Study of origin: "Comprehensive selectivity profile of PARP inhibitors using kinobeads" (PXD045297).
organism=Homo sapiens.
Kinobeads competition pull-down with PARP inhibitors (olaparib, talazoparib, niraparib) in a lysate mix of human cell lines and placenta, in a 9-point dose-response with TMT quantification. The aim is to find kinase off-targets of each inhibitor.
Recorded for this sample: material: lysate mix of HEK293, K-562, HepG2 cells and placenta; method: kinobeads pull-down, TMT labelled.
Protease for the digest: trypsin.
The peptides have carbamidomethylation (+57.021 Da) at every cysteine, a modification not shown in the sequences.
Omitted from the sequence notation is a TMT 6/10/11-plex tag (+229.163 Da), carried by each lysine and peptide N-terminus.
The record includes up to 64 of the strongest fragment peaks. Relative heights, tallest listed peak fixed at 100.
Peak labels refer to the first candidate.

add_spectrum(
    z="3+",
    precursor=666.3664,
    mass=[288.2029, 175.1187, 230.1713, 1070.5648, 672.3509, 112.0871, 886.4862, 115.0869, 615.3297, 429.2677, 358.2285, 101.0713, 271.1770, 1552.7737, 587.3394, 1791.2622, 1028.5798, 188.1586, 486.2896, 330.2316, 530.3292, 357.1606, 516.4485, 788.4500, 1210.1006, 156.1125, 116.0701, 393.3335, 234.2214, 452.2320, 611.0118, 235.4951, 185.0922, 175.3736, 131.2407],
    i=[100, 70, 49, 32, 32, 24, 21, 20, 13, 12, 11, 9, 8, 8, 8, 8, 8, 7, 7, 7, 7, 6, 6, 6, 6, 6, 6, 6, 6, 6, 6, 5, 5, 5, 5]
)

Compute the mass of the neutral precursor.
The m/z less the proton mass (1.00728), all multiplied by 3, is 1996.077 Da.

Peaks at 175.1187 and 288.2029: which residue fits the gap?
Observed difference: 113.0842. Matching residue: leucine or isoleucine (L/I). Residue mass: 113.0841.

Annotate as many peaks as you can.
y1 = 175.1187; y2 = 288.2029; y4 = 530.3292; y7 = 886.4862; y9 = 1070.5648; b1 = 358.2285; b2 = 429.2677; b3 = 486.2896; b4 = 615.3297; b5 = 672.3509; y2-NH3 = 271.1770; a1 = 330.2316; int. PS = 185.0922; int. PMQ = 357.1606; immonium Q = 101.0713; immonium R-NH3 = 112.0871; cleaved tag = 230.1713

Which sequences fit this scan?
QAGEGVRPSPMQLELR [firm, 99%]

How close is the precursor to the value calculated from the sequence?
The theoretical value, m/z 666.3648, yields a relative error of +2.3 ppm.

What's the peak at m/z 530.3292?
What appears at m/z 530.3292 is y4, namely the last 4 residues (LELR), charge 1+.

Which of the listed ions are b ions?
b1, b2, b3, b4 and b5.